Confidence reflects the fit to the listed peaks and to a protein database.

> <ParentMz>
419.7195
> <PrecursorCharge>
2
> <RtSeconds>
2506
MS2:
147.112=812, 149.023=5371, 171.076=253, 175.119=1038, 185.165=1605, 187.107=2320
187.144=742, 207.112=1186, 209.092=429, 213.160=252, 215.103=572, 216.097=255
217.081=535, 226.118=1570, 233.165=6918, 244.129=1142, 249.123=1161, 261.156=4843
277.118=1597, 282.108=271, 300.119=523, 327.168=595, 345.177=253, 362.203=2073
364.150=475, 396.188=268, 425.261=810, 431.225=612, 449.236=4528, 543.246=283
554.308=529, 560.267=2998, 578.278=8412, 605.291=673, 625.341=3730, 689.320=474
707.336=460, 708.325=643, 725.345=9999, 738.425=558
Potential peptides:
#1 IFESTNK - 99%
Formula: C37H59N9O13
Calculated mass: 837.4232 Da
Precursor mass error: +1.4 ppm
Intensity explained: 66%
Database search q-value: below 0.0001
Neutral mass: 837.424 Da
Residues the ladder does not order: none
Labelled peaks:
  147.112 y1
  216.097 TN internal
  217.081 ES internal
  233.165 a2
  244.129 y2-NH3
  249.123 FE-CO internal
  261.156 b2
  277.118 FE internal
  345.177 y3-NH3
  362.203 y3
  364.150 FES internal
  431.225 y4-H2O
  449.236 y4
  560.267 b5-H2O
  578.278 b5
  707.336 y6-H2O
  708.325 y6-NH3
  725.345 y6

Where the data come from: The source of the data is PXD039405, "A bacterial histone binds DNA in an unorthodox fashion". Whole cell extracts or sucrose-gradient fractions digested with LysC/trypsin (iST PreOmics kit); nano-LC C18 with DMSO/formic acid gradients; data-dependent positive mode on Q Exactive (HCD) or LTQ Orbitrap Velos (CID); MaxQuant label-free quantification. Digest: trypsin. Precursors were fragmented using HCD.